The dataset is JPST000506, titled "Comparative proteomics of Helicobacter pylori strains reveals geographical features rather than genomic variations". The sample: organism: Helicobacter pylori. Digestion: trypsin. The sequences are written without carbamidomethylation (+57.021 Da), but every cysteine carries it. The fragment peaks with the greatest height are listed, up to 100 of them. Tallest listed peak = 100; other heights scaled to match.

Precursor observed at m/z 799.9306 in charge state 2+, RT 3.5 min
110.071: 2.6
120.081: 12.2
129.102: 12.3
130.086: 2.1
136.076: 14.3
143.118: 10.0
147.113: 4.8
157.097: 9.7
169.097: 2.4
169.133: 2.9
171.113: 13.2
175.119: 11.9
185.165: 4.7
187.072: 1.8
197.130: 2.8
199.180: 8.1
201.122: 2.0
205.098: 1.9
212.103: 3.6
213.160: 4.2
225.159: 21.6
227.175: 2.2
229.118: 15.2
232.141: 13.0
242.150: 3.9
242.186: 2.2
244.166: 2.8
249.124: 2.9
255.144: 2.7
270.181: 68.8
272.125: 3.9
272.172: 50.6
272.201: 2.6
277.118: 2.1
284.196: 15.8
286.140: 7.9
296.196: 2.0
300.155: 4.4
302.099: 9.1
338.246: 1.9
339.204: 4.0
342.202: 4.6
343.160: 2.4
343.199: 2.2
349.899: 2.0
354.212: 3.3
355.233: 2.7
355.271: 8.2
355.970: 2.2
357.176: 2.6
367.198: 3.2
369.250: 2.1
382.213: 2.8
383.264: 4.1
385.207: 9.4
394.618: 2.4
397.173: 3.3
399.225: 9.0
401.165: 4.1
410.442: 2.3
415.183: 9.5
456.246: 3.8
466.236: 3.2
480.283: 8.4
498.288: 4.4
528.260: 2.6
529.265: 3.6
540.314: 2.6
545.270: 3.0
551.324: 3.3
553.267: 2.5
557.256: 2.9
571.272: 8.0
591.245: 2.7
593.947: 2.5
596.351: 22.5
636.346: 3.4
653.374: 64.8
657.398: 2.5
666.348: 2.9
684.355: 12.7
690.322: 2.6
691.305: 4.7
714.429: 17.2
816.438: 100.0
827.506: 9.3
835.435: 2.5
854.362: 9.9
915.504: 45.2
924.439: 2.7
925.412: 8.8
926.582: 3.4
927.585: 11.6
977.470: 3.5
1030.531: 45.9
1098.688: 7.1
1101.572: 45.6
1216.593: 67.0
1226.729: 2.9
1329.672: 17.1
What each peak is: 175.119 -> y1 +R | 272.172 -> y2 +P | 596.351 -> y5 +PNI | 653.374 -> y6 +G | 816.438 -> y7 +Y | 915.504 -> y8 +V | 1030.531 -> y9 +D | 1101.572 -> y10 +A | 1216.593 -> y11 +D | 1329.672 -> y12 +L | 157.097 -> b2 +VG | 270.181 -> b3 +L | 383.264 -> b4 +L | 498.288 -> b5 +D | 684.355 -> b7 +AD | 255.144 -> y2-NH3 | 636.346 -> y6-NH3 | 480.283 -> b5-H2O | 551.324 -> b6-H2O | 666.348 -> b7-H2O | 129.102 -> a2 | 242.186 -> a3 | 355.271 -> a4 | 143.118 -> internal GL-CO | 171.113 -> internal GL | 187.072 -> internal DA | 199.180 -> internal LL-CO | 201.122 -> internal LD-CO | 212.103 -> internal PN | 227.175 -> internal LL | 229.118 -> internal LD | 284.196 -> internal GLL | 286.140 -> internal ADV | 300.155 -> internal LDA | 302.099 -> internal DAD | 342.202 -> internal LLD | 382.213 -> internal GPNI | 399.225 -> internal GLLD | 401.165 -> internal DADV | 415.183 -> internal LDAD | 136.076 -> Y immonium | 343.199 -> internal LLD 13C
Peptide: VGLLDADVYGPNIPR (very high, 99%)
Intensity explained: 74% | Source protein: Iron-sulfur cluster carrier protein (mrp, O24999) | Position in protein: 129-143 | Observed mass: 1597.847 Da | Order not shown by the fragments: V1-G2, P11-I13